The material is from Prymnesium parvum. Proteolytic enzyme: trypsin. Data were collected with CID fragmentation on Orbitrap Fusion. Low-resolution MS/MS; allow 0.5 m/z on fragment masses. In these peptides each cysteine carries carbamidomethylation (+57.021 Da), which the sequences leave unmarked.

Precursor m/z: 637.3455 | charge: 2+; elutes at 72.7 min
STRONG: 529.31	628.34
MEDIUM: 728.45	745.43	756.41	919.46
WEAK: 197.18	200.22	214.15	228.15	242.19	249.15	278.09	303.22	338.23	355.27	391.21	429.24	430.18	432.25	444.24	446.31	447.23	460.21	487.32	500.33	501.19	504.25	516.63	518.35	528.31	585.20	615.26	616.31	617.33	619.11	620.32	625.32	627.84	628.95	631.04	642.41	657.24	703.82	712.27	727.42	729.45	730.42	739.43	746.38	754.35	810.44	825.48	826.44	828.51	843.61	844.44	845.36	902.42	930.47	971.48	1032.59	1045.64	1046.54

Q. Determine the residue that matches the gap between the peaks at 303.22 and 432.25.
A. It works out to 129.03, which fits glutamate (E) (residue mass 129.04).

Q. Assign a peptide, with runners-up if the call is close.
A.
  QLIYNLPEQR - very strong, 99%

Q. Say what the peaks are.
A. a2 at 214.15, b2 at 242.19, y2 at 303.22, b3-NH3 at 338.23, b3 at 355.27, y3 at 432.25, b4-H2O at 500.33, b4 at 518.35, y4 at 529.31, b5-NH3 at 615.26, b5-NH3 isotope at 616.31, y5-NH3 at 625.32, precursor-H2O^2 at 628.34, y5 at 642.41, b6-H2O at 727.42, b6-NH3 at 728.45, b6-NH3 isotope at 729.45, b6 at 745.43, b6 isotope at 746.38, y6 at 756.41, b7-NH3 at 825.48, b7-NH3 isotope at 826.44, y7 at 919.46, y8 at 1032.59